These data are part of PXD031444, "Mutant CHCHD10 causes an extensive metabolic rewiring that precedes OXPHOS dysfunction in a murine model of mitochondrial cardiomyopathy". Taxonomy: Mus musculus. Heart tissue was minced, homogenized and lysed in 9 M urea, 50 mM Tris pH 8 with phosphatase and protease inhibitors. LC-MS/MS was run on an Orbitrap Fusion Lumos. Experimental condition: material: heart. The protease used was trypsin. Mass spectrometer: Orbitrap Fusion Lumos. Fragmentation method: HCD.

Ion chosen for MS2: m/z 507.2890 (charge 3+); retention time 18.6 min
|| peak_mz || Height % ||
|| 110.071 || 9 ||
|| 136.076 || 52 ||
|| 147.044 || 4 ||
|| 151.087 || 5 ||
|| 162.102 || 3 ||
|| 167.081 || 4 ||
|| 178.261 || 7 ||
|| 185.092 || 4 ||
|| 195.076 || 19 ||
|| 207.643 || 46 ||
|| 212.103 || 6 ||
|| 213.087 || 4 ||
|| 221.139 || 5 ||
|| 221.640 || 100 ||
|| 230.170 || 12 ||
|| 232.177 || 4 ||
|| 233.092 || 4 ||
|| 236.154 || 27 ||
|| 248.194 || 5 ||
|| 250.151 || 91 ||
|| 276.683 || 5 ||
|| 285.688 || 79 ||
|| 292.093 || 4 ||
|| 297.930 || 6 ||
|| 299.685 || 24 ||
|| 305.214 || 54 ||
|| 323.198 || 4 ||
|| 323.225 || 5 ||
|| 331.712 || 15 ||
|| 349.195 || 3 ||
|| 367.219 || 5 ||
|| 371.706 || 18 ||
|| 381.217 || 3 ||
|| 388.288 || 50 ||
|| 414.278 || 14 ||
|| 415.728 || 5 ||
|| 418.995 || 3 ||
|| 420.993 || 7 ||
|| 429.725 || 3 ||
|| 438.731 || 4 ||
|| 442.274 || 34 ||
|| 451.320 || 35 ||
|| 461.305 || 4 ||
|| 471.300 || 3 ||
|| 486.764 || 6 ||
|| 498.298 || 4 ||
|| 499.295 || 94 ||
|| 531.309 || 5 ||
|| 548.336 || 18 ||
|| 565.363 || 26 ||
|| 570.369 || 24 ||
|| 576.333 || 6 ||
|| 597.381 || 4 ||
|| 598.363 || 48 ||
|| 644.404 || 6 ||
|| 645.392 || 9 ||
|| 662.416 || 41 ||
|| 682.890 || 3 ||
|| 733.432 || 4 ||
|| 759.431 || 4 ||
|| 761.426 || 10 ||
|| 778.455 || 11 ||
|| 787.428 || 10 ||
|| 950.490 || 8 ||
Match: unassigned